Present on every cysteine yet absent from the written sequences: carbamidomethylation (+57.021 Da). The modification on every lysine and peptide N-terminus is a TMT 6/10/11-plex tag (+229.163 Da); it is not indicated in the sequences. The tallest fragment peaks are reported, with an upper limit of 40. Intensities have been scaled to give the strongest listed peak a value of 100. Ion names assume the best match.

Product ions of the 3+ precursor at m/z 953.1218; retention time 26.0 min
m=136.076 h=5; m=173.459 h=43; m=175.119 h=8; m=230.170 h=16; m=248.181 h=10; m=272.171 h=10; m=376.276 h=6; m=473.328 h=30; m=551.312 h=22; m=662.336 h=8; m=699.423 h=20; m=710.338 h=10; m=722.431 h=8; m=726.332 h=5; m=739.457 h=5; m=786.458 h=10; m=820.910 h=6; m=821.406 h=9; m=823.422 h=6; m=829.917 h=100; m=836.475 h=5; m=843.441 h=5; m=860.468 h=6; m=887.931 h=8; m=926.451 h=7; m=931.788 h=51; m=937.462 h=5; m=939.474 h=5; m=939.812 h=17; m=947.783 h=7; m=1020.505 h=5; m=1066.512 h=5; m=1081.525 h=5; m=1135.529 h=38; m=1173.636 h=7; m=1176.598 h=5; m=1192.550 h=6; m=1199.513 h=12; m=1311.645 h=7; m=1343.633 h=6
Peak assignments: 136.076 = imm. Y | 175.119 = y1 | 230.170 = intact tag | 272.171 = y2 | 551.312 = y9(2+) | 710.338 = b4 | 722.431 = y6-NH3 | 739.457 = y6 | 820.910 = y15-H2O(2+) | 821.406 = y15-NH3(2+) | 823.422 = b5 | 829.917 = y15(2+) | 836.475 = y7-NH3 | 931.788 = p-CH4SO(3+) | 937.462 = b6 | 1020.505 = b7-CH4SO | 1135.529 = b8-CH4SO | 1192.550 = b9-CH4SO
Sequence: AMYDLNM[+15.9949]N[+0.9840]GPSNSDFTNPLTRPR
Certainty: 0.85
Alternative assignments: -
Mods: oxidation on M7 and deamidation on N8 | Precursor error: +2.2 ppm | Share of listed intensity explained: 58% | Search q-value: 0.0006 | Taxon: Homo sapiens | Neutral mass: 2856.344 Da | Stretches of unproven order: A1-D4, M7-N8, G9-D14, F15-N17, P18-R21

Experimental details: Derived from Homo sapiens. Proteins were subjected to digestion with trypsin. The instrument in this experiment was Orbitrap Fusion; ions were fragmented by HCD.